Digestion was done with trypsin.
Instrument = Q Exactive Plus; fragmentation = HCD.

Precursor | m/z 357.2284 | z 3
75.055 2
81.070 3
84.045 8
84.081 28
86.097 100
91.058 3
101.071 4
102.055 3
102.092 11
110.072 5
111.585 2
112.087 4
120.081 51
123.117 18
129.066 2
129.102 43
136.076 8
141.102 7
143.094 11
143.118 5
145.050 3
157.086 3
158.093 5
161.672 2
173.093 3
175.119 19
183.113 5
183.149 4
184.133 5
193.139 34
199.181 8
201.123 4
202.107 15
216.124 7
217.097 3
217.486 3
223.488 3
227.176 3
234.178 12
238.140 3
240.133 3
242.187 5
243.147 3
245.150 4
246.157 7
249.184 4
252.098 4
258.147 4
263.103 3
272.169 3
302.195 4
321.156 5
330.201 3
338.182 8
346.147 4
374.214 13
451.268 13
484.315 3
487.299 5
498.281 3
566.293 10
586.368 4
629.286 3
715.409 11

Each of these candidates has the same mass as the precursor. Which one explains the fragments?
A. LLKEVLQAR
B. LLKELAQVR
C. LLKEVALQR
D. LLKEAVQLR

A fits best.

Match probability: 0.99
Assigned peaks: [(86.097, "imm(L/I)"), (84.081, "imm(K-NH3)"), (175.119, "y1"), (374.214, "y3"), (715.409, "y6"), (84.045, "imm(E-H2O)"), (199.181, "a2"), (246.157, "y2"), (158.093, "y1-NH3"), (487.299, "y4"), (101.071, "imm(Q)"), (586.368, "y5"), (112.087, "imm(R-NH3)"), (484.315, "b4"), (102.055, "imm(E)"), (227.176, "b2")]